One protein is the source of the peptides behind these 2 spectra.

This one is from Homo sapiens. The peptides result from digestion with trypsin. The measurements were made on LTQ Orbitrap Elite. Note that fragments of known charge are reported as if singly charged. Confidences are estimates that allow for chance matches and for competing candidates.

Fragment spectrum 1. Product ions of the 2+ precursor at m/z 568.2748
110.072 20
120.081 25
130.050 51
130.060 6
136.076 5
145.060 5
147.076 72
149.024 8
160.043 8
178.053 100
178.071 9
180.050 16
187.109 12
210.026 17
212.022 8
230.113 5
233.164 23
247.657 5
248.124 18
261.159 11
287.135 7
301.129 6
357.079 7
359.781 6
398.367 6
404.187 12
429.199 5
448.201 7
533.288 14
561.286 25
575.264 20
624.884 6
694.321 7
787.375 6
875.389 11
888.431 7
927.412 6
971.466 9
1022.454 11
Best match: IFYHPETTQ [secure, 99%]
Fragment annotation: y1 at 147.076; y1-NH3 at 130.050; immonium F at 120.081; b4 at 561.286; a2 at 233.164; immonium H at 110.072; y5 at 575.264; y2 at 248.124; a4 at 533.288; y7 at 875.389; y8 at 1022.454; b2 at 261.159; b8-H2O at 971.466; int(FYH) at 448.201; y6-H2O at 694.321; b7 at 888.431; int(YH) at 301.129; b6 at 787.375; y2-H2O at 230.113; y7-H2O++ at 429.199; immonium Y at 136.076

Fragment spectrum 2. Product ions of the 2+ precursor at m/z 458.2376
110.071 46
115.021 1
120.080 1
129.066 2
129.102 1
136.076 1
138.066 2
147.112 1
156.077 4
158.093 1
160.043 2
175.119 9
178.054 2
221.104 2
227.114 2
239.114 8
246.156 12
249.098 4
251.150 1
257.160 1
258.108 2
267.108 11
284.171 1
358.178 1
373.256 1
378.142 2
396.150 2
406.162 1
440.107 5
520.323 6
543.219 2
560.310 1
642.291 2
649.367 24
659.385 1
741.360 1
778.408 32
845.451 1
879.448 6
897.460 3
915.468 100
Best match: HEEFVVR [secure, 99%]
Fragment annotation: precursor at 915.468; immonium H at 110.071; y6 at 778.408; y5 at 649.367; b2 at 267.108; y1 at 175.119; a2 at 239.114; y4 at 520.323; b2-H2O at 249.098; b3-H2O at 378.142; b3 at 396.150; b5 at 642.291; b4 at 543.219; b6 at 741.360; immonium F at 120.080; int(EEF) at 406.162; y3 at 373.256; y2-NH3 at 257.160; y1-NH3 at 158.093

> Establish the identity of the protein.
RNA-binding protein FXR1 (FXR1, P51114).

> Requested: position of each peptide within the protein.
IFYHPETTQ (159-167), HEEFVVR (220-226).

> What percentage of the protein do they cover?
3% of the sequence (16 out of 621 residues).